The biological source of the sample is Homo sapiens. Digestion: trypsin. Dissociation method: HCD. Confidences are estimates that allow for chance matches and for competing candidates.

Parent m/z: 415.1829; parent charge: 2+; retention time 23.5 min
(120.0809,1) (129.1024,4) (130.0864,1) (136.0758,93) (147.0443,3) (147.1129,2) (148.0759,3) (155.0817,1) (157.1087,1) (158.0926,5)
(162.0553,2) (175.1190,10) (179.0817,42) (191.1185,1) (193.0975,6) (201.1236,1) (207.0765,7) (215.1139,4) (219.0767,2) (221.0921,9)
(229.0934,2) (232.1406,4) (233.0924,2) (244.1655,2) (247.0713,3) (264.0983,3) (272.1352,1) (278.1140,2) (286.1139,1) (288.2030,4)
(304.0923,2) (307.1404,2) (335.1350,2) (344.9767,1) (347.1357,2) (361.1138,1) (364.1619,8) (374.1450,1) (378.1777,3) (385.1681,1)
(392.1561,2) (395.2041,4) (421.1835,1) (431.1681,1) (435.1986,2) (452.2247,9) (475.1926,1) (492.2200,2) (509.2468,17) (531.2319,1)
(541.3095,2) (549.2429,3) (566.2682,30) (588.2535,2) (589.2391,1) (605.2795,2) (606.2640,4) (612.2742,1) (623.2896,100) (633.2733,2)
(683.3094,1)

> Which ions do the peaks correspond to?
y1 at 175.1190, y2 at 232.1406, y3 at 395.2041, y4 at 452.2247, y5 at 509.2468, y6 at 566.2682, y7 at 623.2896, b1 at 207.0765, b2 at 264.0983, y1-H2O at 157.1087, y1-NH3 at 158.0926, y2-NH3 at 215.1139, y3-NH3 at 378.1777, y4-NH3 at 435.1986, y5-NH3 at 492.2200, y6-NH3 at 549.2429, y7-NH3 at 606.2640, a1 at 179.0817, int. GY-CO at 193.0975, int. GY at 221.0921, int. GGGG at 229.0934, int. GGY at 278.1140, int. GGGY at 335.1350, imm. Y at 136.0758

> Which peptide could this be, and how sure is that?
[Carbamyl]-YGGGGYGR (confidence 99%)

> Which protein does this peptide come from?
Serine/arginine-rich splicing factor 2 (SRSF2, Q01130), residues 110 to 117.